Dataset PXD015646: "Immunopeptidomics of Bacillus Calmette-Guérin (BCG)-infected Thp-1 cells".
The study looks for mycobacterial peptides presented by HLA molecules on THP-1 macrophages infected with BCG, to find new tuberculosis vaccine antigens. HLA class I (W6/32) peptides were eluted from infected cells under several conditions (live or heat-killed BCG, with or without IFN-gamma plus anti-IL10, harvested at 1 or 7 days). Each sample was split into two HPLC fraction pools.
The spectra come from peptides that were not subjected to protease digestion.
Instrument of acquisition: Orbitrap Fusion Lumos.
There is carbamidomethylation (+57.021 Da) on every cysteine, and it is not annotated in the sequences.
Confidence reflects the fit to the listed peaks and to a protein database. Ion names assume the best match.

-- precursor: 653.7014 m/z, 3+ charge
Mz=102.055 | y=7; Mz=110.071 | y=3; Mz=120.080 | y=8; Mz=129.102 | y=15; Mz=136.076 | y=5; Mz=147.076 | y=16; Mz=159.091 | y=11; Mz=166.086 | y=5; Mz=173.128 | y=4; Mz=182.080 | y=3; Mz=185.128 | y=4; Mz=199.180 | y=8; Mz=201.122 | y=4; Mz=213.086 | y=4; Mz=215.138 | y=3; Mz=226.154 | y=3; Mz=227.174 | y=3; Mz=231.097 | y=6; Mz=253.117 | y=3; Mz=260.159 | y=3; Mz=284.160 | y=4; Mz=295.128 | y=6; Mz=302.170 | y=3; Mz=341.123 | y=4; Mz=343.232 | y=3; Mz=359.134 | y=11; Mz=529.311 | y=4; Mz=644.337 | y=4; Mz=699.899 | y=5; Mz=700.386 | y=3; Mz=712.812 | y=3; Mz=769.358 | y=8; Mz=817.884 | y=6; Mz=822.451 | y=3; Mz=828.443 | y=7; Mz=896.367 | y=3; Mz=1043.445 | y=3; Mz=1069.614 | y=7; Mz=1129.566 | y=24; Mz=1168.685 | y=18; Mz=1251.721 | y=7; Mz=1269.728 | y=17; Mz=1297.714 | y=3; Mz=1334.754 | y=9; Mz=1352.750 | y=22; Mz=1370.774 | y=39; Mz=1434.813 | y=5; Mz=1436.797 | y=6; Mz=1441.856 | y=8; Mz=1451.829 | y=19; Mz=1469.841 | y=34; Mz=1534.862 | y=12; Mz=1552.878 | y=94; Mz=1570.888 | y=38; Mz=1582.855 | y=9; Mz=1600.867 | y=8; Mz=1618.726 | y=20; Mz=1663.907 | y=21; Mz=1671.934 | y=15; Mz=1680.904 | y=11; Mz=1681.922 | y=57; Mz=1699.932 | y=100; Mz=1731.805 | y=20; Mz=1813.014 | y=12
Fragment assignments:
147.076  y(2)
260.159  y(3)
343.232  b(3)
529.311  b(4)
1069.614  b(9)
1168.685  b(10)
1269.728  b(11)
1370.774  b(12)
1469.841  b(13)
1570.888  b(14)
1699.932  b(15)
1813.014  b(16)
1251.721  b(11)-18
1451.829  b(13)-18
1552.878  b(14)-18
1681.922  b(15)-18
1441.856  a(13)
1671.934  a(15)
173.128  VT-28 internal
185.128  IA internal
201.122  VT internal
213.086  TE-18 internal
215.138  TL internal
231.097  TE internal
284.160  VTT-18 internal
302.170  VTT internal
102.055  E immonium
159.091  W immonium
Candidate peptides:
- KTLWNGQKLVTTVTEIAG [0.99]
Modified residues: none; Formula: C88H147N23O27; Theoretical neutral mass: 1958.0837 Da; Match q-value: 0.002; Protein: Adenylyl cyclase-associated protein 1 (CAP1, Q01518); Protein positions: 458-475; Precursor neutral mass: 1958.082 Da; Order not shown by the fragments: K1-L3, N5-L9, A17-G18